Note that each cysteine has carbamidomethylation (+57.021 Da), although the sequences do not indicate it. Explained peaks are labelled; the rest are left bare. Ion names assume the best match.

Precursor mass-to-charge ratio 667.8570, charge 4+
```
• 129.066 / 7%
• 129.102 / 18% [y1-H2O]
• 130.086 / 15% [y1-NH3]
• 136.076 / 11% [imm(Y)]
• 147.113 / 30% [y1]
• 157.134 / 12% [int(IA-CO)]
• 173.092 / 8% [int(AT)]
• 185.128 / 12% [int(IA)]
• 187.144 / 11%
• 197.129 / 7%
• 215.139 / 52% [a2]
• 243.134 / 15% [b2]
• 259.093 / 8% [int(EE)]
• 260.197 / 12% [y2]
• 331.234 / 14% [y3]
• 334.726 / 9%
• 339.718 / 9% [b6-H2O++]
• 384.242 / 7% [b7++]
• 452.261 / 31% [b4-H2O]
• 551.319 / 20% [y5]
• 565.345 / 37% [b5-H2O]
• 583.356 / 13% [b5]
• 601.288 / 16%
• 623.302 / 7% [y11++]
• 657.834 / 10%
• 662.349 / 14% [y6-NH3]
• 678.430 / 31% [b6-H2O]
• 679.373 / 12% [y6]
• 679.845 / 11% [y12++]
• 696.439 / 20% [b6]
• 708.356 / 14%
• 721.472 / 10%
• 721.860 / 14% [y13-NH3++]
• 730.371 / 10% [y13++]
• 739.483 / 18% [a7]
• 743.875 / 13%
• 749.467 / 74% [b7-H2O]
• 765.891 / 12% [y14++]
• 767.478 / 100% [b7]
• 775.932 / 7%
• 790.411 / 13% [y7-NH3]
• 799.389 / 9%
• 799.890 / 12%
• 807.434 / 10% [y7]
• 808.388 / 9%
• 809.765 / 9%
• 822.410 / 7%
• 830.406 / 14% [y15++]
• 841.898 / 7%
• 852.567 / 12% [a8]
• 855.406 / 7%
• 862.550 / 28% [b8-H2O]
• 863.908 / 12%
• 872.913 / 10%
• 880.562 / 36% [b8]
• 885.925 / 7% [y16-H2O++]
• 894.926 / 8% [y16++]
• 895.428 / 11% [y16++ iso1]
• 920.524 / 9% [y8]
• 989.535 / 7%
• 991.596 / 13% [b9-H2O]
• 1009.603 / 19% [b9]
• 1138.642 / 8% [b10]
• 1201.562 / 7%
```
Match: EIARLLALEEATLSTDLQQGYALK plus a sodium ion in place of a proton (+21.982 Da), site not determined
Probability correct: 0.90
Next best: n/a
Precursor neutral mass: 2667.399 Da

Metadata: Proteins were cut into peptides with trypsin. Tandem mass spectra were obtained on Orbitrap Exploris 480 by means of HCD fragmentation.